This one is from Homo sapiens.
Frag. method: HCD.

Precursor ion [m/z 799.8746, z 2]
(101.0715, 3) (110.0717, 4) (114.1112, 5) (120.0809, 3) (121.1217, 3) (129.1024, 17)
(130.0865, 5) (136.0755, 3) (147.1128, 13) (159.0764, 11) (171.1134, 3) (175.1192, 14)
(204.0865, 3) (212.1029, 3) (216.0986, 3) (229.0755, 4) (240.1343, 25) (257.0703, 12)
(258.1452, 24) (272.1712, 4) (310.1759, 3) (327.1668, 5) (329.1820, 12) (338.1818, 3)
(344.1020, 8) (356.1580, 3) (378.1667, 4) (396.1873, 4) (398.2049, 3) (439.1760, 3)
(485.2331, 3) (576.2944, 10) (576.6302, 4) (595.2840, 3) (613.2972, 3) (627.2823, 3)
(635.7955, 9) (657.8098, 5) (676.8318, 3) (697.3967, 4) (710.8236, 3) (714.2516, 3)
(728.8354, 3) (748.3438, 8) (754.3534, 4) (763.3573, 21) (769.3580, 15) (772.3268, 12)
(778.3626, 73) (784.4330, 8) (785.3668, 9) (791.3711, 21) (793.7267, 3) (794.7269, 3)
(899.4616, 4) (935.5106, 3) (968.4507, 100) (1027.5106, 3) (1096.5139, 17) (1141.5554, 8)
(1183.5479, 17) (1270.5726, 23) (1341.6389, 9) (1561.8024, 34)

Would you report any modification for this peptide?
No modification to report.

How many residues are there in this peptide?
It contains 15 residues.

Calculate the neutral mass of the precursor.
With 1.00728 as the proton mass, (m/z − 1.00728) × 2 = 1597.735 Da.

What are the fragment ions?
imm. Q = 101.0715 | imm. Y = 136.0755 | b2 = 159.0764 | internal VA = 171.1134 | y1 = 175.1192 | internal SQ = 216.0986 | b3-18 = 240.1343 | b3 = 258.1452 | b4 = 329.1820 | y2 = 338.1818 | b5-18 = 398.2049 | b6-18 = 485.2331 | b7-18 = 613.2972 | y11-17^2+ = 627.2823 | y11^2+ = 635.7955 | y6 = 772.3268 | p-17^2+ = 791.3711 | y8 = 968.4507 | y9 = 1096.5139 | y10 = 1183.5479 | y11 = 1270.5726

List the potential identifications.
- ASVASSQPVSSEMYR (0.99)

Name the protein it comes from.
Disabled homolog 2 (DAB2, P98082), residues 748 to 762.

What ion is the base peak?
m/z 968.4507 is assigned as y8, that is, the last 8 residues (PVSSEMYR), charge 1+.

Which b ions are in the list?
b2, b3 and b4.

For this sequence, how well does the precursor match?
The calculated m/z is 799.8776, so the error is -3.7 ppm.